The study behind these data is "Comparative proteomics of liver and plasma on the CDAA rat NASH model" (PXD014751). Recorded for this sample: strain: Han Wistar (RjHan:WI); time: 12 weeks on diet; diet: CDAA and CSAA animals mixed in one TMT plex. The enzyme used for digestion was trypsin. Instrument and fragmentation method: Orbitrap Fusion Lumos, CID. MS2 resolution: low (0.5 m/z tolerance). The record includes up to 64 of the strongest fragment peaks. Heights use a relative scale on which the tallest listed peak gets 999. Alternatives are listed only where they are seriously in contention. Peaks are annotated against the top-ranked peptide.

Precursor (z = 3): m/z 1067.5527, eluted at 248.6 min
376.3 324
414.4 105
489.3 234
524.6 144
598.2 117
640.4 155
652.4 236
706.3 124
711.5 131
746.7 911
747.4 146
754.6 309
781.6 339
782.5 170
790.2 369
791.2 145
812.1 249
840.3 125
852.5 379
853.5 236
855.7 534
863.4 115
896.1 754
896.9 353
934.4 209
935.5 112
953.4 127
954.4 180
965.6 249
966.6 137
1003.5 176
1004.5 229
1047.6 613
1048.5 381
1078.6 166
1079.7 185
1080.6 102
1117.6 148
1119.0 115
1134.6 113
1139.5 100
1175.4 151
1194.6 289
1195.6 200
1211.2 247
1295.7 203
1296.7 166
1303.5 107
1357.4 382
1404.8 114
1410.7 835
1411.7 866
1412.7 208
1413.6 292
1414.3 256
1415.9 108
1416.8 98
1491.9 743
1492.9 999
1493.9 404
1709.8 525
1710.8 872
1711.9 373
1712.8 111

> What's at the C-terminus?
Lysine (K)

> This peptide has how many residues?
A total of 24 residues.

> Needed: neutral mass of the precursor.
Evaluating 3 × (m/z − 1.00728) gives 3199.636 Da.

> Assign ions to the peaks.
  376.3 y1
  489.3 y2
  652.4 y3
  781.6 y4
  852.5 y5
  965.6 y6
  1078.6 y7
  1491.9 y11
  746.7 y11++
  812.1 y12++
  896.1 y14++
  953.4 y15++
  1134.6 y18++
  863.4 b5
  934.4 b6
  1047.6 b7
  1194.6 b8
  1295.7 b9
  1410.7 b10
  754.6 b11++
  790.2 b12++
  1709.8 b13
  855.7 b13++
  1119.0 b18++
  1175.4 b19++
  1003.5 b16-H2O++
  782.5 y4 13C
  853.5 y5 13C
  935.5 b6 13C
  966.6 y6 13C
  1048.5 b7 13C
  1195.6 b8 13C
  1296.7 b9 13C
  1411.7 b10 13C

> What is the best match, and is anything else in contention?
1. [TMT6plex]-ENQFDALFTDPAMPC[Carbamidomethyl]GVILAEYLK[TMT6plex]: near certain, 99%

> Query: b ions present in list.
b5, b6, b7, b8, b9, b10, b11, b12, b13, b18 and b19.